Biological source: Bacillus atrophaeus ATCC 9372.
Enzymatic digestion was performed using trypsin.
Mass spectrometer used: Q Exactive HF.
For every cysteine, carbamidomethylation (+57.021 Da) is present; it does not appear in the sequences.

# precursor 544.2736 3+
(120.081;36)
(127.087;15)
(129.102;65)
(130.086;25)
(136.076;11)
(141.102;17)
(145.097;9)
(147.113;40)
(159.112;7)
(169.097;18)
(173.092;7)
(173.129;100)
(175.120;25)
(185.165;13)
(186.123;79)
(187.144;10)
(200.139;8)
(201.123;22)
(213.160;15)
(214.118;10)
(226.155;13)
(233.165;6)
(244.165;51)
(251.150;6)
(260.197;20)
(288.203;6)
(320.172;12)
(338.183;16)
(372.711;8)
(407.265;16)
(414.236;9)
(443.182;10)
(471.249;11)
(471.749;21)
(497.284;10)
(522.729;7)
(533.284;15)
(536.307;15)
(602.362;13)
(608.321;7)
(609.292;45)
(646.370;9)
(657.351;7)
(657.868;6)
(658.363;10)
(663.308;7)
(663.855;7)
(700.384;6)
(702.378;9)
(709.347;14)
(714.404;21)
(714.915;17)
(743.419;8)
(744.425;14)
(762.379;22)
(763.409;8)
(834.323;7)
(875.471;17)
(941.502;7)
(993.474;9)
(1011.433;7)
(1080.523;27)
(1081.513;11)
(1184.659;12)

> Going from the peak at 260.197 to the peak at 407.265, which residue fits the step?
It works out to 147.068, which fits phenylalanine (F) (residue mass 147.068).

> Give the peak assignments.
- 147.113: y1 +K
- 260.197: y2 +L
- 407.265: y3 +F
- 536.307: y4 +E
- 1080.523: y9
- 609.292: y10^2+ +H
- 709.347: y12^2+ +SI
- 214.118: b2 +NV
- 414.236: b4 +SI
- 129.102: y1-18
- 130.086: y1-17
- 533.284: b5-18
- 186.123: a2
- 320.172: int SIH-18
- 338.183: int SIH
- 120.081: immonium F

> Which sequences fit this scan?
1) NVSIHSDDNLEFLK - almost certain, 99%

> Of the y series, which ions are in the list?
y1, y2, y3, y4, y9, y10 and y12.

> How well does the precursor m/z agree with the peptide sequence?
The calculated m/z is 544.2739, so the error is -0.5 ppm.

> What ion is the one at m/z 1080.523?
That's y9 at m/z 1080.523, in other words the last 9 residues (SDDNLEFLK), charge 1+.

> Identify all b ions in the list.
b2 and b4.